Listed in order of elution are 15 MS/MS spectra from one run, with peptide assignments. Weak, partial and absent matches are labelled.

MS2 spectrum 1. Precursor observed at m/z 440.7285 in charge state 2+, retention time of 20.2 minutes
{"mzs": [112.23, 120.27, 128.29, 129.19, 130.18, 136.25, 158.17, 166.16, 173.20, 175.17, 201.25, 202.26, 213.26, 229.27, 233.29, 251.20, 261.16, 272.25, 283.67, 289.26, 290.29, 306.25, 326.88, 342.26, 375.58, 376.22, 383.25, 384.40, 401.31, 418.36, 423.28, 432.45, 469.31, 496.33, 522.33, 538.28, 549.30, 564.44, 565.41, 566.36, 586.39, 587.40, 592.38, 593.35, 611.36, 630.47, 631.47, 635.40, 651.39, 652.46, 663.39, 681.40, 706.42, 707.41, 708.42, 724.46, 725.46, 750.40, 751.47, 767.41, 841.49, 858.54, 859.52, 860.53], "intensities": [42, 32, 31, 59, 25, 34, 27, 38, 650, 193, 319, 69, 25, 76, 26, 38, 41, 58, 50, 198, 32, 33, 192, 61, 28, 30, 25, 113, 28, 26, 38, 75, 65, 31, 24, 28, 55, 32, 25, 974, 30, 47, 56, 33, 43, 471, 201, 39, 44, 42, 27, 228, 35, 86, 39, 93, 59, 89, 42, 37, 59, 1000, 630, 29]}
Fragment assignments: no assignments
Peptide call: no peptide assigned

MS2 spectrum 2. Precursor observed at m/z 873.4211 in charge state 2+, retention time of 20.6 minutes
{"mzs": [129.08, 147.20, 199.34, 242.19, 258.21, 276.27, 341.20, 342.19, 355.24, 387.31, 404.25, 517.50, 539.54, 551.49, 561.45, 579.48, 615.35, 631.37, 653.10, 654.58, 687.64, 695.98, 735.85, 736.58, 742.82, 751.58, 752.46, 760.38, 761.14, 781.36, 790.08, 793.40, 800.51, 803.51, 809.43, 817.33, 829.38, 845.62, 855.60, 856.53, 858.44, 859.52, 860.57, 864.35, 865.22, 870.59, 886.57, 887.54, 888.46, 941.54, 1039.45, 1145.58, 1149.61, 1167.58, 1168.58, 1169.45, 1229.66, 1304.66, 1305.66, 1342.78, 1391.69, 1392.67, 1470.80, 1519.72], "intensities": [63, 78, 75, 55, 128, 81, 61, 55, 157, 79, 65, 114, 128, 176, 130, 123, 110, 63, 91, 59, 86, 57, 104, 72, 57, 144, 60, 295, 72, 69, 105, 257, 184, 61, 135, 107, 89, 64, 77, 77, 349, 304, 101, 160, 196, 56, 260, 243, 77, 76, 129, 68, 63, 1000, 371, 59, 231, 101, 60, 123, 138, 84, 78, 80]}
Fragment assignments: 1167.58 -> y10 | 1168.58 -> y10 iso1 | 760.38 -> y13(2+) | 1229.66 -> b11 | 800.51 -> b14(2+) | 551.49 -> a5 | 864.35 -> prec-H2O(2+) | 355.24 -> b3 | 751.58 -> y13-H2O(2+) | 1391.69 -> y12 | 561.45 -> b5-H2O | 258.21 -> y2-H2O | 579.48 -> b5 | 1342.78 -> b12 | 517.50 -> y4 | 615.35 -> b11(2+) | 817.33 -> y14(2+) | 735.85 -> b13(2+) | 1304.66 -> y11 | 653.10 -> y11(2+) | 687.64 -> y12-H2O(2+) | 1392.67 -> y12 iso1 | 276.27 -> y2 | 1519.72 -> y13 | 387.31 -> y3-NH3 | 147.20 -> y1 | 1470.80 -> b13 | 941.54 -> y8 | 199.34 -> a2 | 404.25 -> y3 | 1149.61 -> y10-H2O | 1305.66 -> y11 iso1 | 654.58 -> y5
Peptide call: LIQSHPESAEDLQEK with a sodium ion in place of a proton (+21.982 Da); the site is not settled [0.90]

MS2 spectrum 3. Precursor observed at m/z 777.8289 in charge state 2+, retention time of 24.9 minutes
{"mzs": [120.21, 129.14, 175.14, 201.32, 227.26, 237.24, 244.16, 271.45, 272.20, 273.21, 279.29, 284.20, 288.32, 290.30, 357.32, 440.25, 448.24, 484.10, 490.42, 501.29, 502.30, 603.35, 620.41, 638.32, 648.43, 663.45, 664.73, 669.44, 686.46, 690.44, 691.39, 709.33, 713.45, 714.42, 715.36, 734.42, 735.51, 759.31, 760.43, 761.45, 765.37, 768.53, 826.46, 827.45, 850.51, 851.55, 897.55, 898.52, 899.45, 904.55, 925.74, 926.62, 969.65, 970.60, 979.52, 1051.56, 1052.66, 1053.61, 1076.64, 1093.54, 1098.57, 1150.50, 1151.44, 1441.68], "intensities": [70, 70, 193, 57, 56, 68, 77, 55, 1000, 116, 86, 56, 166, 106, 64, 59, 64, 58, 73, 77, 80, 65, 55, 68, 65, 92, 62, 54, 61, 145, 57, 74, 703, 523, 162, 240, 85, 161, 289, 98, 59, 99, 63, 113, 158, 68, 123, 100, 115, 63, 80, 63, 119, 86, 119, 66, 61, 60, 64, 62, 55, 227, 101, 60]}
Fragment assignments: 272.20 -> y2 | 1150.50 -> y10 | 175.14 -> y1 | 850.51 -> y7 | 690.44 -> y6 | 979.52 -> y8 | 1151.44 -> y10 iso1 | 490.42 -> y8(2+) | 120.21 -> Imm-F | 851.55 -> y7 iso1 | 603.35 -> y5 | 1093.54 -> y9 | 1441.68 -> y13 | 691.39 -> y6 iso1 | 201.32 -> b2
Peptide call: ISGFGNEC(cam)SSEDPR [0.99]

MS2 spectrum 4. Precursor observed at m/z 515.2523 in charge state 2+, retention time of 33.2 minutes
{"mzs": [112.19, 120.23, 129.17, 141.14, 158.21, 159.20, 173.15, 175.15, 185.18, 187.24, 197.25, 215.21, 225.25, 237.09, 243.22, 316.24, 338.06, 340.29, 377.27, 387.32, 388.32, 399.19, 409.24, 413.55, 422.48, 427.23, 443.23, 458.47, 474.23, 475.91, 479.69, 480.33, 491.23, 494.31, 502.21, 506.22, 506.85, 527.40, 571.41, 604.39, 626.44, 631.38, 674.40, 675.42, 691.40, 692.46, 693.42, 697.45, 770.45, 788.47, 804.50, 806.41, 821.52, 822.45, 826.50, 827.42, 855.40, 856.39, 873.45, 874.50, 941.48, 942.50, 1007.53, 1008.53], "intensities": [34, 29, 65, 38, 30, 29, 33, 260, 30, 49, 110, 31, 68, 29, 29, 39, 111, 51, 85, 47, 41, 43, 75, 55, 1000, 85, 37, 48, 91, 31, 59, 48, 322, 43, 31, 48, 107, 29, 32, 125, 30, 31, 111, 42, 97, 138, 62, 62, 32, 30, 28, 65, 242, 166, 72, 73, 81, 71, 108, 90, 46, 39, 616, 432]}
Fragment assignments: 175.15 -> y1 | 821.52 -> y7 | 822.45 -> y7 iso1 | 692.46 -> y6 | 604.39 -> y5-NH3 | 338.06 -> b3 | 674.40 -> y6-H2O | 855.40 -> b8 | 409.24 -> b4 | 827.42 -> a8 | 693.42 -> y6 iso1 | 458.47 -> y4 | 941.48 -> y8-NH3 | 770.45 -> a7 | 215.21 -> y2-NH3 | 158.21 -> y1-NH3 | 804.50 -> y7-NH3
Peptide call: ADEAYLIGR plus a sodium ion in place of a proton (+21.982 Da), site not determined [0.90]

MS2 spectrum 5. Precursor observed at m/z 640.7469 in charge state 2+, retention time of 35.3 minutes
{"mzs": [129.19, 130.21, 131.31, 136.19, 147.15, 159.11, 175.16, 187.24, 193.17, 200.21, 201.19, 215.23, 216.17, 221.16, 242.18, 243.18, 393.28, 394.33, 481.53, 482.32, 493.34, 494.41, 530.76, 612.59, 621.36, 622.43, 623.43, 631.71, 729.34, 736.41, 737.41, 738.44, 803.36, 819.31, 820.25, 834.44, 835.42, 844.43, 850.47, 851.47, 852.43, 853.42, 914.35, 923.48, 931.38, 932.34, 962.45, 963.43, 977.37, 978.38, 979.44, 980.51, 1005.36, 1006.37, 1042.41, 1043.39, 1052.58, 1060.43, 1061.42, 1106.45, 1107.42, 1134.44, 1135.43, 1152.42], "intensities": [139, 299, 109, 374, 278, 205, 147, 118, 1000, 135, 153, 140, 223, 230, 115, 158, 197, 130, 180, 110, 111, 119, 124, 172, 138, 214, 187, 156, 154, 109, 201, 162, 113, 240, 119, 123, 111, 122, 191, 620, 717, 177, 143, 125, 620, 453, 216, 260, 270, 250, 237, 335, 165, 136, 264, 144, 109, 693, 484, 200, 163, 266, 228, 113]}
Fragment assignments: 193.17 -> a2 | 1060.43 -> y8 | 931.38 -> y7 | 1061.42 -> y8 iso1 | 932.34 -> y7 iso1 | 136.19 -> Imm-Y | 147.15 -> y1 | 977.37 -> a8 | 1134.44 -> b9 | 1042.41 -> y8-H2O | 819.31 -> b7 | 221.16 -> b2 | 1135.43 -> b9 iso1 | 159.11 -> Imm-W | 1106.45 -> a9 | 1005.36 -> b8 | 631.71 -> prec-H2O(2+) | 914.35 -> y7-NH3 | 129.19 -> y1-H2O | 530.76 -> y8(2+) | 844.43 -> y6 | 820.25 -> b7 iso1
Peptide call: GYESDMNWEK with a sodium ion in place of a proton (+21.982 Da); the site is not settled [0.90]

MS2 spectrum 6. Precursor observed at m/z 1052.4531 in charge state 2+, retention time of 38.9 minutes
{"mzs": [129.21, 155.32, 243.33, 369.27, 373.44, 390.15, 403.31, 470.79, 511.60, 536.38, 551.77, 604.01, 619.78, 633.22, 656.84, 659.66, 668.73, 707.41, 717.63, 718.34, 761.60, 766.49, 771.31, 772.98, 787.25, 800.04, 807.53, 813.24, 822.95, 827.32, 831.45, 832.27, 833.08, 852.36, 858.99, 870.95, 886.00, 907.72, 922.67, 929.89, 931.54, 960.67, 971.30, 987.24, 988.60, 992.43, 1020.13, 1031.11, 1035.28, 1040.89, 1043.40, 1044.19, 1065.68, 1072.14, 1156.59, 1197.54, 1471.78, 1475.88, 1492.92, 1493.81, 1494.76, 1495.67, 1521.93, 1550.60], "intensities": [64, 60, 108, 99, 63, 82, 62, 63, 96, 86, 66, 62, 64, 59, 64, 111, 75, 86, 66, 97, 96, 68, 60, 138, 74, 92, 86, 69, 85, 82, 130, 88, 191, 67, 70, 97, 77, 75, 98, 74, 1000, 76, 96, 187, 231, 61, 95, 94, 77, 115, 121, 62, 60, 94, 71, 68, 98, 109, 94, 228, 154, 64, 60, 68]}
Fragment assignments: 931.54 -> y16(2+) | 987.24 -> y17-H2O(2+) | 243.33 -> b2 | 369.27 -> a4 | 1471.78 -> y12 | 922.67 -> y16-H2O(2+) | 536.38 -> y4 | 827.32 -> b8-H2O | 960.67 -> b9 | 766.49 -> y6 | 1550.60 -> b14-H2O | 129.21 -> y1-H2O | 633.22 -> b6
Peptide call: IEPGVDPDDTYNETPYEK with a sodium ion in place of a proton (+21.982 Da) (unlocalised) [0.40]

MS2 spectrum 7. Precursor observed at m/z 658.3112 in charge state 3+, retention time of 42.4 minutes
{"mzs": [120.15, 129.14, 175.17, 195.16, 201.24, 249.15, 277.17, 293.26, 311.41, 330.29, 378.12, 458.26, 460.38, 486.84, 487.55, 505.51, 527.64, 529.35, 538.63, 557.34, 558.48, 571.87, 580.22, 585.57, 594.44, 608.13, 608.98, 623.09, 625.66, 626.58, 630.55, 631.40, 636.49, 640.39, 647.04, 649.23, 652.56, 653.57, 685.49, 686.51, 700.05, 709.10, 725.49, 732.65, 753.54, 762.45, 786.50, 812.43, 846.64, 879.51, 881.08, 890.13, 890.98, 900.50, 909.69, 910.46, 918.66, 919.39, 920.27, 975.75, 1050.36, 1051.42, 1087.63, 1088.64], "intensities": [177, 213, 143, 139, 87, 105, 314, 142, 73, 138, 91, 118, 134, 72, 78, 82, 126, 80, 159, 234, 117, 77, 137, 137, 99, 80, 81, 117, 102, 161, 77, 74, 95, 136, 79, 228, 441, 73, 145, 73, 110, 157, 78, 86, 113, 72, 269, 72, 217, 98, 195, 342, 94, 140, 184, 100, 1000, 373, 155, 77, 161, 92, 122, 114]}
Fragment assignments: 918.66 -> y16(2+) | 652.56 -> prec-H2O(3+) | 919.39 -> b9 | 890.13 -> y15(2+) | 786.50 -> y6 | 557.34 -> y4 | 846.64 -> y14(2+) | 881.08 -> y15-H2O(2+) | 1050.36 -> b10 | 709.10 -> b13(2+) | 920.27 -> b9 iso1 | 685.49 -> y5 | 175.17 -> y1 | 195.16 -> b2 | 460.38 -> y3 or b9(2+) | 753.54 -> y13(2+) | 700.05 -> b13-H2O(2+) | 594.44 -> b11(2+) | 1051.42 -> b10 iso1 | 505.51 -> b14(3+) | 686.51 -> y5 iso1
Peptide call: HGSWGSGLDMHTKPWVR, carrying a sodium ion in place of a proton (+21.982 Da) at an undetermined site [0.90]

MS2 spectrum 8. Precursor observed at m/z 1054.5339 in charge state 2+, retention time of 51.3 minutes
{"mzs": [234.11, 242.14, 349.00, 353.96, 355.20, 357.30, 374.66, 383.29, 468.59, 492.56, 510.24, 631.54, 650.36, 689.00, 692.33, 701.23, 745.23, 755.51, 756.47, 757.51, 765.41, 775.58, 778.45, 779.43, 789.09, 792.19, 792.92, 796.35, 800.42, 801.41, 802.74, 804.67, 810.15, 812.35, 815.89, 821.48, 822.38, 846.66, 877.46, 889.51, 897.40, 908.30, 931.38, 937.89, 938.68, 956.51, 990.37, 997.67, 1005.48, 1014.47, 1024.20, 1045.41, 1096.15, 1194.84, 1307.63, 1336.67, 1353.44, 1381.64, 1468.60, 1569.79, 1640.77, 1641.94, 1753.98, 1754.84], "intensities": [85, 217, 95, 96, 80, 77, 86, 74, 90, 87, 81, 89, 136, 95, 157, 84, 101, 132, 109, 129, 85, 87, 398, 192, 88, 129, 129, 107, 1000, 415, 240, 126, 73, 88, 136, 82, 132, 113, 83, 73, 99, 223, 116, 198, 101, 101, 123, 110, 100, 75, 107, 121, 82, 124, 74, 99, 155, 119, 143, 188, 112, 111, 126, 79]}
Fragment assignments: no assignments
Peptide call: none found

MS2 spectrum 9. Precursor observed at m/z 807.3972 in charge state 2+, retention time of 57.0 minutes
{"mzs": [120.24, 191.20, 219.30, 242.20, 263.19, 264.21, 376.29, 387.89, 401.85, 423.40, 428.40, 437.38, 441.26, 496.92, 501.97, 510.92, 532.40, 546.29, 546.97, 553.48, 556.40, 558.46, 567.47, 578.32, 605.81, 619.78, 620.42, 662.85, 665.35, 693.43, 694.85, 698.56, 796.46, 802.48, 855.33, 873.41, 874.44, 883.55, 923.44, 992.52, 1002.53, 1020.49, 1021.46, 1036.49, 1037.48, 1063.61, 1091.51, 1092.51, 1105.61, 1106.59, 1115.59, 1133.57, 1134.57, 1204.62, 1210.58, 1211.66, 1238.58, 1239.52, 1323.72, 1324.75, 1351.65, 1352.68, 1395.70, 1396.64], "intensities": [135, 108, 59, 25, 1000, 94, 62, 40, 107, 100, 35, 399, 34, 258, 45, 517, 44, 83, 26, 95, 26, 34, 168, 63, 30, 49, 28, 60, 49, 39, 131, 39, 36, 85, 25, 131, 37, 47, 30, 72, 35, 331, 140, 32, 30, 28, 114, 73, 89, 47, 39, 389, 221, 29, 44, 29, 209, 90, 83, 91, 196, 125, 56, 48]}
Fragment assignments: 263.19 -> y2 | 510.92 -> b10(2+) | 1020.49 -> b10 | 1238.58 -> b12 | 1351.65 -> b13 | 1021.46 -> b10 iso1 | 1352.68 -> b13 iso1 | 1091.51 -> b11 | 191.20 -> a2 | 1239.52 -> b12 iso1 | 546.29 -> b11(2+) | 1323.72 -> a13 | 1092.51 -> b11 iso1 | 992.52 -> a10 | 376.29 -> y3 | 1395.70 -> y13 | 619.78 -> b12(2+) | 1396.64 -> y13 iso1 | 883.55 -> b9 | 1210.58 -> a12 | 698.56 -> y13(2+) | 796.46 -> b8 | 1002.53 -> b10-H2O | 1063.61 -> a11 | 855.33 -> a9
Peptide call: FAPGSAQHSHAFLPF [0.99]

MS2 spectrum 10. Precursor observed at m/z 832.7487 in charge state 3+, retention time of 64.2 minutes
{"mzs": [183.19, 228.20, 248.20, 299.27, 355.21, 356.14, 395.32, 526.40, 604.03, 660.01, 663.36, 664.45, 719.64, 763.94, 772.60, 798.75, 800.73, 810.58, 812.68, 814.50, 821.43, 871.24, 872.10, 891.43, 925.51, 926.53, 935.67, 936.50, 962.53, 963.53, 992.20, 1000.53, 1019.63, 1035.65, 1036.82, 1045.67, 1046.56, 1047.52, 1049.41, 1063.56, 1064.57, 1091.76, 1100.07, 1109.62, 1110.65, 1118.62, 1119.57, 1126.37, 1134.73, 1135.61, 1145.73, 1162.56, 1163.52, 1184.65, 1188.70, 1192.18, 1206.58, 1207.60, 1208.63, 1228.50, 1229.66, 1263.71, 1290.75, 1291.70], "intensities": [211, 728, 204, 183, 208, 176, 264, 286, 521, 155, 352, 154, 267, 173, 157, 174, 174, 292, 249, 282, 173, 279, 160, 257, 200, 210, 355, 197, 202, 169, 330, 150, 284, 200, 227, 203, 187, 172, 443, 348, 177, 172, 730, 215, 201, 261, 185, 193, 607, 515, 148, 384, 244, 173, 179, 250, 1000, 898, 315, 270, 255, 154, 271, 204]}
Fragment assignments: 1206.58 -> y10 | 1207.60 -> y10 iso1 | 228.20 -> b2 | 604.03 -> y10(2+) | 1049.41 -> y18(2+) | 1162.56 -> b11 | 935.67 -> y16(2+) | 663.36 -> y5 | 1063.56 -> b10 | 992.20 -> y17(2+) | 810.58 -> y6 | 526.40 -> y4 | 1290.75 -> b12 | 395.32 -> y3 | 891.43 -> b8 | 1192.18 -> y21(2+) | 1163.52 -> b11 iso1 | 1109.62 -> y9 | 926.53 -> y16-H2O(2+) | 1291.70 -> b12 iso1 | 248.20 -> y2 | 1045.67 -> b10-H2O | 962.53 -> b9 | 299.27 -> b3 | 1064.57 -> b10 iso1 | 664.45 -> y5 iso1
Peptide call: LNATNIELATVQPGQNFHMFTK + a sodium ion in place of a proton (+21.982 Da) (site open) [0.90]

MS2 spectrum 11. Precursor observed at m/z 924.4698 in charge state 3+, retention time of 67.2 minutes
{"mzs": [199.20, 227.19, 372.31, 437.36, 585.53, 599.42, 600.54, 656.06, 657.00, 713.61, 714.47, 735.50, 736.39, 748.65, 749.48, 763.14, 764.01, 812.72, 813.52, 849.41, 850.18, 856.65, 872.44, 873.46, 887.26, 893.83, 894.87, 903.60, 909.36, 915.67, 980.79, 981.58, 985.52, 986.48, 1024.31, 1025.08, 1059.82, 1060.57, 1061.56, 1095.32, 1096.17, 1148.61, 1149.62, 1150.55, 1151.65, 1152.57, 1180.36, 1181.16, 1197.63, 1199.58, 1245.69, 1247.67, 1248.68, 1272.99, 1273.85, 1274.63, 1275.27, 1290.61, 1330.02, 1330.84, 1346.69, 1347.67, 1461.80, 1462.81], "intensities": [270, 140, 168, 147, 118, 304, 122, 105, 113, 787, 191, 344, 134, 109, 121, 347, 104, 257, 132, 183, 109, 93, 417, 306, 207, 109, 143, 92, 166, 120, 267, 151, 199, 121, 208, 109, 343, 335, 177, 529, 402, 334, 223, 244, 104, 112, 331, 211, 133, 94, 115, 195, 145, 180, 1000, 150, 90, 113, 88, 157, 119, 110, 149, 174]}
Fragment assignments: 713.61 -> b14(2+) | 1095.32 -> y19(2+) | 872.44 -> y7 | 763.14 -> b15(2+) | 735.50 -> y6 | 1059.82 -> y18(2+) | 1060.57 -> b11 | 1148.61 -> y9 | 1180.36 -> y21(2+) | 599.42 -> b12(2+) | 199.20 -> a2 | 980.79 -> y16(2+) | 812.72 -> b16(2+) | 1149.62 -> y9 iso1 | 1024.31 -> y17(2+) | 985.52 -> y8 | 1247.67 -> y10 | 849.41 -> y23(3+) | 1061.56 -> b11 iso1 | 1461.80 -> y12 | 1248.68 -> y10 iso1 | 227.19 -> b2 | 736.39 -> y6 iso1 | 1197.63 -> b12 | 986.48 -> y8 iso1 | 1346.69 -> y11 | 1347.67 -> y11 iso1 | 656.06 -> b13(2+) | 856.65 -> y14(2+) | 1330.02 -> y24(2+)
Peptide call: ILGEGIAASPEHIDVVYLHGYGWPR with a sodium ion in place of a proton (+21.982 Da); the site is not settled [0.90]

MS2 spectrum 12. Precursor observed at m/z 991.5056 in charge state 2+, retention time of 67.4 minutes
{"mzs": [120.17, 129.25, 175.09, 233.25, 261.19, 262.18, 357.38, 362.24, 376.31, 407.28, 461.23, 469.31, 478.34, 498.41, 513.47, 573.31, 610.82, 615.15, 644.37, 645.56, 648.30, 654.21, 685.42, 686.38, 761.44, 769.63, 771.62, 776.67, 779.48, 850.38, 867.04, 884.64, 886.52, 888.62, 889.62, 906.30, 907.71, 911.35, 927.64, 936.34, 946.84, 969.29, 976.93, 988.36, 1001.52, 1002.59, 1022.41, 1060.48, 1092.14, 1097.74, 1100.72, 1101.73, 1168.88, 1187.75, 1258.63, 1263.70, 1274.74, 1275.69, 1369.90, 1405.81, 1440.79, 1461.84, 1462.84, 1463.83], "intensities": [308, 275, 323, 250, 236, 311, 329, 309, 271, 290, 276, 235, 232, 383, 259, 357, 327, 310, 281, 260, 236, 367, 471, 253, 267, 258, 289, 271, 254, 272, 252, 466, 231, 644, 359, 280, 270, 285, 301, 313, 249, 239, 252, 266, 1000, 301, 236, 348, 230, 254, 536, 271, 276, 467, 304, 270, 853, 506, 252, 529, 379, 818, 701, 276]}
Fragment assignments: 1274.74 -> y11 | 1100.72 -> y9 | 1405.81 -> y12 | 1275.69 -> y11 iso1 | 1187.75 -> y10 | 884.64 -> y7 | 175.09 -> y1 | 362.24 -> b3 | 120.17 -> Imm-F | 771.62 -> y6 | 1101.73 -> y9 iso1
Peptide call: VDFNTMSSTDLLNALK(cam)R [0.35]

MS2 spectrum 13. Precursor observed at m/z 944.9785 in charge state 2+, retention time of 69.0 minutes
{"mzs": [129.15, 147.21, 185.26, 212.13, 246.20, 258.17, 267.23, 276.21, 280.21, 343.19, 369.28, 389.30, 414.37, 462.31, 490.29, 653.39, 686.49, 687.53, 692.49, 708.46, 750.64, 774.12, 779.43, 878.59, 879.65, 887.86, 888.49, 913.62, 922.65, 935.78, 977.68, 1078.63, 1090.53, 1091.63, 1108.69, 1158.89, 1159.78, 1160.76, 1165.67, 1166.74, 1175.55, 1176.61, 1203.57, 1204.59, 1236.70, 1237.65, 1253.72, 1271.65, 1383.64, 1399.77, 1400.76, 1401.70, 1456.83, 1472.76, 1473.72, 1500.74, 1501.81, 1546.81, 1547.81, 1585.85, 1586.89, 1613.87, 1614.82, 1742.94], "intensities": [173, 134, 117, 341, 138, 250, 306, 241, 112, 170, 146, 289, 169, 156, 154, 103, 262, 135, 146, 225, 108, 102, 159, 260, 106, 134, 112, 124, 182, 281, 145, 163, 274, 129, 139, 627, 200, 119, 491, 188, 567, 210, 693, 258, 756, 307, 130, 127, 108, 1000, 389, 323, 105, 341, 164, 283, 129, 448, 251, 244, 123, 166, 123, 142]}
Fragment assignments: no assignments
Peptide call: unassigned

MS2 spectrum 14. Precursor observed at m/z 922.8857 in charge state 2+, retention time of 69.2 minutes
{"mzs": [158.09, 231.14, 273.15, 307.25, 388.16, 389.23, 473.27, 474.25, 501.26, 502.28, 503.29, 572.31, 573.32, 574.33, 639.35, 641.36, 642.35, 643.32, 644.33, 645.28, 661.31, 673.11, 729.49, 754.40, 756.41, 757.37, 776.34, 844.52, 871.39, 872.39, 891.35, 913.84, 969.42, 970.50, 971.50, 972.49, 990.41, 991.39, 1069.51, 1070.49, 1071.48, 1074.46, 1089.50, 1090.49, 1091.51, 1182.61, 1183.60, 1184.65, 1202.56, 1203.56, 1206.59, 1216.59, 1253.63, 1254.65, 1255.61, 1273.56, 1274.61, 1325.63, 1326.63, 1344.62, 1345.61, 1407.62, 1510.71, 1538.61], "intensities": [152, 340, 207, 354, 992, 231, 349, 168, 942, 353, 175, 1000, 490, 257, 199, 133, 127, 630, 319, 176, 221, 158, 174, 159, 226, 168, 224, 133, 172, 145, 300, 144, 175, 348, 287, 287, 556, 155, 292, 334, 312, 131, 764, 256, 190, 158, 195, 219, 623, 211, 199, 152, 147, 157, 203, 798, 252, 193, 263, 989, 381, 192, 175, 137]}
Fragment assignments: no assignments
Peptide call: not identified

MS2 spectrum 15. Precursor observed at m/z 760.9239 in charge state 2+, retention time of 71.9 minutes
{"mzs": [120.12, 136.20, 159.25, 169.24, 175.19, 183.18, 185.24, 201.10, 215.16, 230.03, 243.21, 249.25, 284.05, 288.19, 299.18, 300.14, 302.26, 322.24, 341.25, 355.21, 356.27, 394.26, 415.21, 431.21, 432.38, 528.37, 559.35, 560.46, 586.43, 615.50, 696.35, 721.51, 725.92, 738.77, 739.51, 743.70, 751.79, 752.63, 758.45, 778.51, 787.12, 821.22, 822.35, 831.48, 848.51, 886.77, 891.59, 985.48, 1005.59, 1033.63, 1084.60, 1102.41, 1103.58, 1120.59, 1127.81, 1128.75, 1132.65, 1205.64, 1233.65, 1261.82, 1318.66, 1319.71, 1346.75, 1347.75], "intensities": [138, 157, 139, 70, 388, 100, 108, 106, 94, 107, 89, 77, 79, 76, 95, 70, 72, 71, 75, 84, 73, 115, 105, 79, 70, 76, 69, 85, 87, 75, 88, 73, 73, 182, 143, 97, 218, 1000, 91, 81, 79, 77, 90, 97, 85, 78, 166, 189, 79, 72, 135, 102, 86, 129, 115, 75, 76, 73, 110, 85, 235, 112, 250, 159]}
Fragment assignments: 175.19 -> y1 | 1346.75 -> b11 | 751.79 -> prec-H2O(2+) | 1347.75 -> b11 iso1 | 1120.59 -> b9 | 1233.65 -> b10 | 831.48 -> y7 | 1005.59 -> a8 | 249.25 -> b2 | 288.19 -> y2 | 1205.64 -> a10 | 1033.63 -> b8
Peptide call: M(ox)TERRVPFSLLR [0.60]

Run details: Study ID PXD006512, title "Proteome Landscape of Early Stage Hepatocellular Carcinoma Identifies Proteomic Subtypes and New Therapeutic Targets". Taxon: Homo sapiens. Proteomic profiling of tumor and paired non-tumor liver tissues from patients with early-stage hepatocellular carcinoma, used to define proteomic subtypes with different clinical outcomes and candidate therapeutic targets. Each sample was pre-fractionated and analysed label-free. The digestion used trypsin. Which instrument and fragmentation? Orbitrap Fusion and HCD. Fragments were measured at unit resolution, so match them within 0.5 m/z.